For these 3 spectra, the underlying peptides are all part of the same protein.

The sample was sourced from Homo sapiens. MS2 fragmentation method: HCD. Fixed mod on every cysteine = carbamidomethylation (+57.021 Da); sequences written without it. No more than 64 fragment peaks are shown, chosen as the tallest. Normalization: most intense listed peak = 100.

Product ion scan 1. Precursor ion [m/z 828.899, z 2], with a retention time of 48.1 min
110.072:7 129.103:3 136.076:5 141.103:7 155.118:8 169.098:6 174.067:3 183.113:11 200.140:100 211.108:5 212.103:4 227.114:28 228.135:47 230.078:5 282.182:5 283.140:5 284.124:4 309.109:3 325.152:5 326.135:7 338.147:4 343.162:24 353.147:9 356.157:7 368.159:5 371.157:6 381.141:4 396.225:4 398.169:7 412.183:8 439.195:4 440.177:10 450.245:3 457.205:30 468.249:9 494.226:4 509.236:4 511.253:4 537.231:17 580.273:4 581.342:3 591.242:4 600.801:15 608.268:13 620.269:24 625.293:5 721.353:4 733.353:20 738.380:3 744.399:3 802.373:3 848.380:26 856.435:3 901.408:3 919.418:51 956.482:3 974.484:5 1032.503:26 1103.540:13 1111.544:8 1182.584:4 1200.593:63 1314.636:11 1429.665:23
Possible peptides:
- NIDNPALADIYTEHA (0.99)
Assignments:
| m/z | ion |
|---|---|
| 227.11 | y2 |
| 356.16 | y3 |
| 620.27 | y5 |
| 733.35 | y6 |
| 848.38 | y7 |
| 919.42 | y8 |
| 1032.50 | y9 |
| 1103.54 | y10 |
| 600.80 | y11++ |
| 1314.64 | y12 |
| 1429.67 | y13 |
| 228.14 | b2 |
| 343.16 | b3 |
| 457.21 | b4 |
| 625.29 | b6 |
| 738.38 | b7 |
| 1200.59 | b11 |
| 338.15 | y3-H2O |
| 901.41 | y8-H2O |
| 211.11 | b2-NH3 |
| 325.15 | b3-H2O |
| 326.14 | b3-NH3 |
| 439.20 | b4-H2O |
| 440.18 | b4-NH3 |
| 537.23 | b5-NH3 |
| 608.27 | b6-NH3 |
| 721.35 | b7-NH3 |
| 1182.58 | b11-H2O |
| 200.14 | a2 |
| 141.10 | int PA-CO |
| 169.10 | int PA |
| 212.10 | int NP |
| 230.08 | int DN |
| 282.18 | int PAL |
| 283.14 | int NPA |
| 368.16 | int TEH |
| 396.23 | int NPAL |
| 398.17 | int DNPA |
| 468.25 | int PALAD |
| 110.07 | imm(H) |
| 136.08 | imm(Y) |

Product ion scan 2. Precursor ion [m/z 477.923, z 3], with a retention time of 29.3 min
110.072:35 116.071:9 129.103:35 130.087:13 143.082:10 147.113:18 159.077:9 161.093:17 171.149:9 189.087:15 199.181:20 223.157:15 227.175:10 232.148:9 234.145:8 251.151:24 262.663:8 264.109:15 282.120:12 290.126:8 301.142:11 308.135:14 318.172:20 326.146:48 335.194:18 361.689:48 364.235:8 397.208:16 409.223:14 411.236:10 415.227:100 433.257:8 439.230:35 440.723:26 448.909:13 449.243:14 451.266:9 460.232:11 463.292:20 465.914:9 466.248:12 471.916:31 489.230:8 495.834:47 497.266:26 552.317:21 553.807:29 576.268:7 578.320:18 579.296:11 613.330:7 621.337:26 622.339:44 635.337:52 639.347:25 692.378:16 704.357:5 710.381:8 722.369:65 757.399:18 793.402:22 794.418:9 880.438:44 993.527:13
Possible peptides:
- STHLLSASGDKTSK (0.99)
Assignments:
| m/z | ion |
|---|---|
| 147.11 | y1 |
| 234.15 | y2 |
| 335.19 | y3 |
| 463.29 | y4 |
| 232.15 | y4++ |
| 578.32 | y5 |
| 635.34 | y6 |
| 318.17 | y6++ |
| 722.37 | y7 |
| 361.69 | y7++ |
| 793.40 | y8 |
| 397.21 | y8++ |
| 880.44 | y9 |
| 440.72 | y9++ |
| 993.53 | y10 |
| 497.27 | y10++ |
| 553.81 | y11++ |
| 622.34 | y12++ |
| 415.23 | y12+++ |
| 448.91 | y13+++ |
| 189.09 | b2 |
| 326.15 | b3 |
| 439.23 | b4 |
| 552.32 | b5 |
| 639.35 | b6 |
| 710.38 | b7 |
| 129.10 | y1-H2O |
| 130.09 | y1-NH3 |
| 704.36 | y7-H2O |
| 613.33 | y12-H2O++ |
| 308.14 | b3-H2O |
| 621.34 | b6-H2O |
| 692.38 | b7-H2O |
| 161.09 | a2 |
| 411.24 | a4 |
| 471.92 | precursor-H2O+++ |
| 159.08 | int SA |
| 199.18 | int LL-CO |
| 223.16 | int HL-CO |
| 227.18 | int LL |
| 251.15 | int HL |
| 364.24 | int HLL |
| 451.27 | int HLLS |
| 110.07 | imm(H) |
| 449.24 | y13+++ isotope |

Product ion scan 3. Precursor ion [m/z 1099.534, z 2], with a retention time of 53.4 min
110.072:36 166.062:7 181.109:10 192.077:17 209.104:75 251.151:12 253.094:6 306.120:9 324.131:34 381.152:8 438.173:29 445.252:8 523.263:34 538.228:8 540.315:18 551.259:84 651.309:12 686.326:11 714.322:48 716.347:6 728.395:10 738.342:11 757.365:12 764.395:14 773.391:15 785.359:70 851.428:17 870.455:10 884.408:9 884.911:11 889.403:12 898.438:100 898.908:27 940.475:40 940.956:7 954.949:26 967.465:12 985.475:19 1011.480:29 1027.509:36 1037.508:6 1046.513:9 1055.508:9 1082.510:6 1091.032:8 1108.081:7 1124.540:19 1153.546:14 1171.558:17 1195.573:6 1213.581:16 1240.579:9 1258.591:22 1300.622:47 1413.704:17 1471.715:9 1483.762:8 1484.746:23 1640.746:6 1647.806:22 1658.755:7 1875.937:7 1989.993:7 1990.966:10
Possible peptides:
- AHDGGIYAISWSPDSTHLLSA (0.99)
Assignments:
| m/z | ion |
|---|---|
| 540.32 | y5 |
| 728.40 | y7 |
| 940.48 | y9 |
| 1027.51 | y10 |
| 1213.58 | y11 |
| 1300.62 | y12 |
| 1413.70 | y13 |
| 1484.75 | y14 |
| 1647.81 | y15 |
| 209.10 | b2 |
| 324.13 | b3 |
| 381.15 | b4 |
| 438.17 | b5 |
| 551.26 | b6 |
| 714.32 | b7 |
| 785.36 | b8 |
| 898.44 | b9 |
| 985.48 | b10 |
| 1171.56 | b11 |
| 1258.59 | b12 |
| 1658.76 | b16 |
| 954.95 | b18++ |
| 1195.57 | y11-H2O |
| 306.12 | b3-H2O |
| 967.47 | b10-H2O |
| 1153.55 | b11-H2O |
| 1240.58 | b12-H2O |
| 1640.75 | b16-H2O |
| 889.40 | b17-H2O++ |
| 181.11 | a2 |
| 523.26 | a6 |
| 686.33 | a7 |
| 757.37 | a8 |
| 251.15 | int HL |
| 253.09 | int HD |
| 538.23 | int PDSTH |
| 651.31 | int PDSTHL |
| 110.07 | imm(H) |

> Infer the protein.
WD repeat-containing protein 1 (WDR1, O75083).

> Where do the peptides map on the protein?
NIDNPALADIYTEHA (44-58), AHDGGIYAISWSPDSTHLLSA (232-252), STHLLSASGDKTSK (246-259).

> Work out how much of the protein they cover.
43 of the 606 residues, or 7%.